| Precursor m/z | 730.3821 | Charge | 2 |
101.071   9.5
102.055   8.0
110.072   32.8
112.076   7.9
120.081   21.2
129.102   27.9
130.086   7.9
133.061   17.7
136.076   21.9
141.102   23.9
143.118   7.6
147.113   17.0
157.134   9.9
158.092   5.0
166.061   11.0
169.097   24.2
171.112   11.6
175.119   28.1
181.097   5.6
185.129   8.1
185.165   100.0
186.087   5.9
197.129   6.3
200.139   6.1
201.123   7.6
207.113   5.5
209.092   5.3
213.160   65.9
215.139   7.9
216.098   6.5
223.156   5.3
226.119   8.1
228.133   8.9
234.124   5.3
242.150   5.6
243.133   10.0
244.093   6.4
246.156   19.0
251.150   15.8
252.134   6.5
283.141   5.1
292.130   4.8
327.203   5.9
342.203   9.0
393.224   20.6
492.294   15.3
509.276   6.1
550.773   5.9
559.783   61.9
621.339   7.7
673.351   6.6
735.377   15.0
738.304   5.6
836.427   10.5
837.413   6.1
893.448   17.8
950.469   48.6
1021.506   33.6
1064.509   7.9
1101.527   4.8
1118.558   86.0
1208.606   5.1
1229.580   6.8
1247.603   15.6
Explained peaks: 175.119 -> y1; 246.156 -> y2; 393.224 -> y3; 492.294 -> y4; 621.339 -> y5; 735.377 -> y6; 836.427 -> y7; 893.448 -> y8; 950.469 -> y9; 1021.506 -> y10; 1118.558 -> y11; 559.783 -> y11 2+; 1247.603 -> y12; 213.160 -> b2; 342.203 -> b3; 158.092 -> y1-NH3; 1101.527 -> y11-NH3; 550.773 -> y11-H2O 2+; 1229.580 -> y12-H2O; 185.165 -> a2; 141.102 -> internal-PA-CO; 169.097 -> internal-PA; 186.087 -> internal-AGG; 215.139 -> internal-IE-CO; 216.098 -> internal-TN; 226.119 -> internal-PAG; 243.133 -> internal-IE; 244.093 -> internal-NE; 283.141 -> internal-PAGG; 102.055 -> E immonium; 120.081 -> F immonium
Proposed peptide: VIEPAGGTNEVFAR (99%)
Modifications: none
Molecular formula: C64H102N18O21
Theoretical neutral mass: 1458.7467 Da
Precursor error: +2.0 ppm
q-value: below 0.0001
Residues the ladder does not order: V1-I2

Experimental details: Proteins were cut into peptides with trypsin. Instrument of acquisition: Q Exactive.